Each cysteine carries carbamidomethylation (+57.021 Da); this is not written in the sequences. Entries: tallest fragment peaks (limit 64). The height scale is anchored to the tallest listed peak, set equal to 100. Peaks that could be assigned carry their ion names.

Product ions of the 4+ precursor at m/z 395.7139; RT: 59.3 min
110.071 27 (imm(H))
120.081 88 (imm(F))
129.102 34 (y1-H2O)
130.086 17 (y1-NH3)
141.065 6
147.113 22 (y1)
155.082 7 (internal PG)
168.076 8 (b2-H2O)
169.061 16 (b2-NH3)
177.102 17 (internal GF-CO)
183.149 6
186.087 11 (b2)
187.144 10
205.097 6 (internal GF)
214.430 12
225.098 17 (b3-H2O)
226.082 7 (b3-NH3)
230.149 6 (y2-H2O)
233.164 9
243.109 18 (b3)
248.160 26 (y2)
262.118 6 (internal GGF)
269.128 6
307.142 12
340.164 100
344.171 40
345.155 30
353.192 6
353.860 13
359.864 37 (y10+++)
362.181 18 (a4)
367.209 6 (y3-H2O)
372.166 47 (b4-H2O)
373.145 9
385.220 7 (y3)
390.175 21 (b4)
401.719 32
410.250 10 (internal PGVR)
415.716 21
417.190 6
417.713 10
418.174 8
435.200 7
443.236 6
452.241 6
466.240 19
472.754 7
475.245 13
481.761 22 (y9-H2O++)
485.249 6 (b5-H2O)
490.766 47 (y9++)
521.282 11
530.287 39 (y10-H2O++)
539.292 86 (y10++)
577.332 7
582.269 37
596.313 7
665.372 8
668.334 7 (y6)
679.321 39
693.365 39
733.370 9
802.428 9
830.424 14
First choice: QGGFIPGVRPGEHTK
Est. probability: 0.99
Matched intensity: 54% | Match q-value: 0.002 | Neutral mass: 1578.826 Da | Stretches of unproven order: Q1-G2, G7-R9, P10-E12

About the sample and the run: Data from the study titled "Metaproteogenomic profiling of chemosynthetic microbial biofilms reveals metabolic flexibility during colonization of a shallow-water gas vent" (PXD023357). Sample conditions: organism: microbial mat metagenome (Epsilon- and Gammaproteobacteria); material: filamentous microbial biofilm; setting: shallow-water marine gas vent, about 3 m depth; extract: total protein, Laemmli buffer and urea, in-gel trypsin digest; method: label-free nanoLC-MS/MS, C18, Q Exactive HF, data-dependent acquisition. The digesting enzyme was trypsin.